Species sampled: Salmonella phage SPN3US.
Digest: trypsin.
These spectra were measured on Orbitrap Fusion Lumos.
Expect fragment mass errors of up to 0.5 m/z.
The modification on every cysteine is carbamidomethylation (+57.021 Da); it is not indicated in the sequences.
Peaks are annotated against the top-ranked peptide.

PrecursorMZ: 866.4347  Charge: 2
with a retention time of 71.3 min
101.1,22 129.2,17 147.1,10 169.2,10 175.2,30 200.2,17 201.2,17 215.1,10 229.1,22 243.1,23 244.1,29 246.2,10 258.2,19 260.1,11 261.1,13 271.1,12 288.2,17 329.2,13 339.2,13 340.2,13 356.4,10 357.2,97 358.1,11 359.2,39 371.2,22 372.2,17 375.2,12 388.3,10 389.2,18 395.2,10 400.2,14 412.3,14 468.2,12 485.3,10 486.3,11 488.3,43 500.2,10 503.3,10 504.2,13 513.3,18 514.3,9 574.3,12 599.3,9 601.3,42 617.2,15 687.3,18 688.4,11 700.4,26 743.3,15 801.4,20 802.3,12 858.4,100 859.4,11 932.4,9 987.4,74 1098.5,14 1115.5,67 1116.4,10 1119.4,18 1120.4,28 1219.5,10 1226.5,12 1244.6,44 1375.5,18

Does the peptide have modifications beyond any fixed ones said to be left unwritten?
No.

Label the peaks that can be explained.
175.2,y1
201.2,a2
229.1,b2
271.1,y2-NH3
288.2,y2
329.2,a3
339.2,b3-H2O
340.2,b3-NH3
357.2,b3
358.1,b3 iso1
359.2,y3
488.3,y4 or b4
599.3,b5-H2O
601.3,y5
617.2,b5
700.4,y6
801.4,y7
802.3,y7 iso1
858.4,y8
859.4,y8 iso1
987.4,y9
1098.5,y10-NH3
1115.5,y10
1116.4,y10 iso1
1226.5,b11-H2O or y11-H2O
1244.6,y11 or b11
1375.5,y12

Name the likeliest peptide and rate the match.
LDQMEQEGTVLEALR
Certainty: 99%

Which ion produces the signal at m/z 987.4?
The m/z 987.4 peak is y9, meaning the last 9 residues (EGTVLEALR), charge 1+.